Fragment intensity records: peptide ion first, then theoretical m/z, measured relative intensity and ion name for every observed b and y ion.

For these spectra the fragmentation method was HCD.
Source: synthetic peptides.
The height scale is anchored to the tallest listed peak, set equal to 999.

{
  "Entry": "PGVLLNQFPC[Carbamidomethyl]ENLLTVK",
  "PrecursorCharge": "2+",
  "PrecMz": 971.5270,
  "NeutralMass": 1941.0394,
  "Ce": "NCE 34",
  "peaks": [[147.113, 274, "y1"], [155.081, 407, "b2"], [246.181, 101, "y2"], [254.150, 999, "b3"], [347.229, 195, "y3"], [367.234, 632, "b4"], [460.313, 116, "y4"], [480.318, 223, "b5"], [573.397, 62, "y5"], [594.361, 140, "b6"], [687.440, 80, "y6"], [722.420, 109, "b7"], [844.956, 165, "y14^2"], [869.488, 151, "b8"], [976.513, 51, "y8"], [1073.566, 697, "y9"], [1220.634, 272, "y10"], [1255.614, 48, "b11"], [1348.693, 52, "y11"], [1369.657, 46, "b12"], [1462.736, 161, "y12"], [1575.820, 89, "y13"], [1688.904, 51, "y14"]]
}

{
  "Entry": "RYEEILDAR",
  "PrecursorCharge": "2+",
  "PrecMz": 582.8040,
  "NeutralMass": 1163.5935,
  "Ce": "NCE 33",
  "peaks": [[175.119, 153, "y1"], [246.156, 999, "y2"], [294.179, 15, "y5^2"], [361.183, 6, "y3"], [449.214, 30, "b3"], [578.257, 59, "b4"], [587.351, 22, "y5"], [691.341, 49, "b5"], [716.394, 27, "y6"], [804.425, 57, "b6"], [845.436, 23, "y7"], [919.452, 813, "b7"], [990.489, 26, "b8"], [1008.500, 71, "y8"]]
}

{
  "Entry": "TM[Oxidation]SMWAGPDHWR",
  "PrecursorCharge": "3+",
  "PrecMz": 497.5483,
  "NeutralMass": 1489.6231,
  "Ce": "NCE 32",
  "peaks": [[175.119, 999, "y1"], [181.103, 15, "y2^2"], [249.090, 143, "b2"], [249.632, 48, "y3^2"], [307.146, 11, "y4^2"], [336.122, 33, "b3"], [355.672, 181, "y5^2"], [361.198, 186, "y2"], [384.183, 424, "y6^2"], [419.701, 79, "y7^2"], [467.163, 5, "b4"], [512.741, 125, "y8^2"], [578.261, 50, "y9^2"], [613.284, 106, "y4"], [621.777, 82, "y10^2"], [653.242, 12, "b5"], [695.295, 35, "y11^2"], [710.337, 142, "y5"], [767.358, 393, "y6"], [838.395, 195, "y7"], [1024.475, 86, "y8"]]
}

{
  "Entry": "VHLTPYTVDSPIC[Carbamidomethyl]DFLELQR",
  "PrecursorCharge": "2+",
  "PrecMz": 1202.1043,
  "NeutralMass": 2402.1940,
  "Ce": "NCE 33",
  "peaks": [[175.119, 142, "y1"], [237.135, 999, "b2"], [350.219, 736, "b3"], [416.262, 94, "y3"], [451.266, 215, "b4"], [545.304, 69, "y4"], [658.388, 53, "y5"], [805.457, 315, "y6"], [920.484, 57, "y7"], [1080.514, 58, "y8"], [1290.651, 161, "y10"], [1377.683, 477, "y11"], [1492.710, 172, "y12"], [1591.778, 61, "y13"], [1692.826, 110, "y14"], [1952.942, 293, "y16"]]
}

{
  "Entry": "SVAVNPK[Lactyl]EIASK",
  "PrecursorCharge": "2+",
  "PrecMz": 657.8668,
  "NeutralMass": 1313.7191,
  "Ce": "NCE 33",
  "peaks": [[147.113, 670, "y1"], [187.108, 760, "b2"], [234.145, 90, "y2"], [258.145, 711, "b3"], [305.182, 93, "y3"], [357.213, 94, "b4"], [418.266, 111, "y4"], [422.742, 231, "y7^2"], [479.764, 101, "y8^2"], [529.298, 21, "y9^2"], [541.298, 34, "b10^2"], [547.309, 122, "y5"], [747.425, 55, "y6"], [844.477, 999, "y7"], [958.520, 686, "y8"], [1057.589, 186, "y9"], [1128.626, 316, "y10"]]
}

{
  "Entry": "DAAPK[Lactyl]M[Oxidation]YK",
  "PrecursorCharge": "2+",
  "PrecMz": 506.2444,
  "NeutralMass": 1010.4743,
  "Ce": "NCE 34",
  "peaks": [[147.113, 100, "y1"], [187.071, 999, "b2"], [258.108, 89, "b3"], [310.176, 27, "y2"], [377.694, 747, "y5^2"], [413.212, 142, "y6^2"], [457.212, 149, "y3"], [657.328, 127, "y4"], [754.380, 663, "y5"], [825.417, 158, "y6"]]
}

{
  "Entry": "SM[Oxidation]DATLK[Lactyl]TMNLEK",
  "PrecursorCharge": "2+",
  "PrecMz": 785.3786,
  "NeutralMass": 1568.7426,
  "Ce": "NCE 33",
  "peaks": [[147.113, 999, "y1"], [235.075, 457, "b2"], [276.155, 177, "y2"], [350.102, 588, "b3"], [389.239, 182, "y3"], [421.139, 144, "b4"], [468.247, 184, "y7^2"], [503.282, 171, "y4"], [634.323, 258, "y5"], [735.371, 595, "y6"], [935.487, 767, "y7"], [1048.571, 440, "y8"], [1149.618, 404, "y9"], [1220.656, 214, "y10"], [1335.682, 473, "y11"]]
}

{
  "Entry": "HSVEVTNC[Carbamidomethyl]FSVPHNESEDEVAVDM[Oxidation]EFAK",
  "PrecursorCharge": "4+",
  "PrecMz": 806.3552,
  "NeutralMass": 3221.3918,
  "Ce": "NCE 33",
  "peaks": [[147.113, 254, "y1"], [183.113, 58, "y3^2"], [218.150, 181, "y2"], [225.098, 348, "b2"], [324.167, 160, "b3"], [327.166, 55, "b6^2"], [365.218, 269, "y3"], [384.188, 72, "b7^2"], [428.199, 61, "y7^2"], [453.209, 370, "b4"], [494.261, 151, "y4"], [552.278, 525, "b5"], [641.296, 302, "y5"], [653.325, 162, "b6"], [756.323, 975, "y6"], [767.368, 166, "b7"], [855.392, 692, "y7"], [926.429, 999, "y8"], [927.399, 53, "b8"], [981.923, 45, "y17^2"], [1025.497, 169, "y9"], [1269.567, 115, "y11"]]
}

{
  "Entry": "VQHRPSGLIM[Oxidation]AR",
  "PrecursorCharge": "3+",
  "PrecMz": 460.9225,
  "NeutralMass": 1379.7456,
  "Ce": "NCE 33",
  "peaks": [[175.119, 290, "y1"], [228.134, 256, "b2"], [246.156, 129, "y2"], [253.641, 31, "y4^2"], [365.193, 69, "b3"], [381.704, 36, "b7^2"], [393.191, 179, "y3"], [438.246, 51, "b8^2"], [506.276, 191, "y4"], [508.787, 166, "y9^2"], [521.294, 73, "b4"], [568.306, 50, "b10^2"], [577.317, 999, "y10^2"], [641.346, 426, "y11^2"], [676.381, 34, "y6"], [762.401, 49, "b7"], [763.413, 87, "y7"], [860.466, 285, "y8"], [875.485, 74, "b8"]]
}

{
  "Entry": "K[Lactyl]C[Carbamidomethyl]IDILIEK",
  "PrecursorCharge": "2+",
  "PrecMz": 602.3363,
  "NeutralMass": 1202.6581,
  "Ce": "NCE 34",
  "peaks": [[147.113, 615, "y1"], [276.155, 427, "y2"], [361.154, 52, "b2"], [389.239, 283, "y3"], [502.324, 239, "y4"], [615.408, 133, "y5"], [730.435, 999, "y6"], [843.519, 480, "y7"]]
}

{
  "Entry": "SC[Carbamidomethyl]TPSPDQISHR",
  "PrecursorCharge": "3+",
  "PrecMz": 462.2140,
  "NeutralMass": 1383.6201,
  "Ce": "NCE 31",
  "peaks": [[156.593, 19, "y2^2"], [175.119, 260, "y1"], [200.109, 67, "y3^2"], [248.070, 511, "b2"], [256.651, 41, "y4^2"], [312.178, 190, "y2"], [320.680, 57, "y5^2"], [349.118, 111, "b3"], [378.193, 41, "y6^2"], [399.210, 575, "y3"], [426.720, 999, "y7^2"], [446.170, 13, "b4"], [470.236, 462, "y8^2"], [512.294, 225, "y4"], [518.762, 566, "y9^2"], [533.202, 27, "b5"], [569.286, 391, "y10^2"], [630.255, 2, "b6"], [640.353, 257, "y5"], [649.301, 6, "y11^2"], [755.379, 188, "y6"], [852.432, 576, "y7"], [873.341, 13, "b8"], [939.464, 280, "y8"], [1036.517, 15, "y9"]]
}

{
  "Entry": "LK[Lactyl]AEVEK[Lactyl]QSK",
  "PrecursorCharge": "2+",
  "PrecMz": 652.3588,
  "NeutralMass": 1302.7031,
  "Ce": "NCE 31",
  "peaks": [[147.113, 146, "y1"], [234.145, 97, "y2"], [314.207, 508, "b2"], [346.185, 91, "y5^2"], [362.203, 143, "y3"], [385.245, 219, "b3"], [514.287, 30, "b4"], [562.320, 85, "y4"], [595.817, 150, "y9^2"], [613.356, 19, "b5"], [691.362, 303, "y5"], [742.398, 10, "b6"], [790.430, 135, "y6"], [919.473, 276, "y7"], [990.510, 999, "y8"], [1070.573, 22, "b8"], [1190.626, 53, "y9"]]
}

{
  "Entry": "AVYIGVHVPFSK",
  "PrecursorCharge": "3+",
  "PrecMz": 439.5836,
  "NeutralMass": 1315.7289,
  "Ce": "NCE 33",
  "peaks": [[147.113, 123, "y1"], [171.113, 260, "b2"], [234.145, 287, "y2"], [334.176, 177, "b3"], [357.700, 201, "y6^2"], [381.213, 100, "y3"], [407.235, 90, "y7^2"], [435.745, 146, "y8^2"], [478.266, 999, "y4"], [492.287, 94, "y9^2"], [542.303, 56, "b10^2"], [573.819, 43, "y10^2"], [577.334, 203, "y5"], [714.393, 124, "y6"], [870.483, 249, "y8"], [983.567, 18, "y9"]]
}